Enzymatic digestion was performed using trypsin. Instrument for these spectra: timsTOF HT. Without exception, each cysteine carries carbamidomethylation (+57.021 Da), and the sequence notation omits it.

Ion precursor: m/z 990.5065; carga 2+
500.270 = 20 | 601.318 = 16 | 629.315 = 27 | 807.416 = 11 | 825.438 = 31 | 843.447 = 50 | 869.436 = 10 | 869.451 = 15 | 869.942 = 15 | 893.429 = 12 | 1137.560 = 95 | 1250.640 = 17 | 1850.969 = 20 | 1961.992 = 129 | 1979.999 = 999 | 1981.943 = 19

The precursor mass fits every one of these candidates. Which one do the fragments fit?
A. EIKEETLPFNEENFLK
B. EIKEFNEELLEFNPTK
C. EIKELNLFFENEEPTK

A. A count of matched b and y ions gives 9 for A, 3 for B and 3 for C.

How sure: 99%
Assigned peaks:
1979.999 parent
1137.560 y9
843.447 b7
825.438 b7-H2O
629.315 b5
1850.969 y15
500.270 b4
1250.640 y10
601.318 b10 2+
869.942 y14 2+ isotope
893.429 y7
869.436 y14 2+